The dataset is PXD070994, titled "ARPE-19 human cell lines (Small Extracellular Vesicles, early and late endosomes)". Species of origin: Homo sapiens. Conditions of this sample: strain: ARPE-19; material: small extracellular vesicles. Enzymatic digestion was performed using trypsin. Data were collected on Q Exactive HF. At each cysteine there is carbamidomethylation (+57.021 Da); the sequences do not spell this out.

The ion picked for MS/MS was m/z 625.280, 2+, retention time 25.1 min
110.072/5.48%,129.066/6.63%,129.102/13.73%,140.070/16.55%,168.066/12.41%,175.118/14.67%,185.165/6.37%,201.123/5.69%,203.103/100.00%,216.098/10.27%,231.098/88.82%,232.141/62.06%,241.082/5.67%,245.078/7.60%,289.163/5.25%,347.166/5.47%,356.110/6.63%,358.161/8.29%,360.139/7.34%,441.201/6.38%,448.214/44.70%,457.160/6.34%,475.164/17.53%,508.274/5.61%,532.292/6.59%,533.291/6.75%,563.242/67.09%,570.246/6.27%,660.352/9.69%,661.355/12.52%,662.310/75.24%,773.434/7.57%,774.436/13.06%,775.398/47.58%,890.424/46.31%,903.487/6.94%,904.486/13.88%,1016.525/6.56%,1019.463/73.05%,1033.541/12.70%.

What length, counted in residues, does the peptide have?
The peptide is 11 residues long.

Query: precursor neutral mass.
1248.545 Da, where the mass equals 2 times (m/z − 1.00728).

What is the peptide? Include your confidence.
TEEDLVDTDGR, 0.99

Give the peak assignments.
175.118 is y1, 203.103 is a2, 231.098 is b2, 232.141 is y2, 245.078 is internal ED, 347.166 is y3, 358.161 is internal EDL, 360.139 is b3, 448.214 is y4, 457.160 is b4-H2O, 475.164 is b4, 563.242 is y5, 570.246 is b5-H2O, 662.310 is y6, 775.398 is y7, 890.424 is y8, 1019.463 is y9

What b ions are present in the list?
b2, b3 and b4.